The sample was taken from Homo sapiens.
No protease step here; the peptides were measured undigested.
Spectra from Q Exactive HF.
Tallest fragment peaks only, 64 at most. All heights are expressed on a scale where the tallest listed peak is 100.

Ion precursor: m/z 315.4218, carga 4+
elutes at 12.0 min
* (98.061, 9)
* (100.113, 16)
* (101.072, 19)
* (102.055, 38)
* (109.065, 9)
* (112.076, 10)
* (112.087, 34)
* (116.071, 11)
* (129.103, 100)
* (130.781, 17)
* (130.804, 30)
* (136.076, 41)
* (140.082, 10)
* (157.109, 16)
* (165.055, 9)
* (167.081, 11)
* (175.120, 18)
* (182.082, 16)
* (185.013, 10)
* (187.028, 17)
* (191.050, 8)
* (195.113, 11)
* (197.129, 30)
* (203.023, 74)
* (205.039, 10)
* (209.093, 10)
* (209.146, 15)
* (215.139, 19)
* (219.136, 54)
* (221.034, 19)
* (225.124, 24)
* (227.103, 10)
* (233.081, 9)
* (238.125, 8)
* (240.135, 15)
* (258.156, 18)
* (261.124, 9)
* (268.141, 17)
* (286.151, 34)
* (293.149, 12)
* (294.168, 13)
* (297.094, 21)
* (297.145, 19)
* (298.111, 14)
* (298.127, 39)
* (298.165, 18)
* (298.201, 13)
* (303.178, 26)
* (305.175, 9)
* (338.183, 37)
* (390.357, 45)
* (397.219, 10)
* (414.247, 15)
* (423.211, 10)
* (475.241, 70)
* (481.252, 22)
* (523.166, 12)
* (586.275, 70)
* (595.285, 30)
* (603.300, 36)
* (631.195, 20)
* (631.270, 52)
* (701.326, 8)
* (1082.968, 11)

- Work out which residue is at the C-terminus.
  Y, tyrosine.

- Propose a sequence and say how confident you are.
  1. REKELQHRY, probability 0.99

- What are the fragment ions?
  - y1+ +Y, 182.082
- y2+ +R, 338.183
- y3+ +H, 475.241
- y3++, 238.125
- y4+ +Q, 603.300
- b2+ +RE, 286.151
- b3+ +K, 414.247
- y4-NH3+, 586.275
- b2-H2O+, 268.141
- b3-NH3+, 397.219
- a2+, 258.156
- imm Q, 101.072
- imm E, 102.055
- imm R-NH3, 112.087
- imm Y, 136.076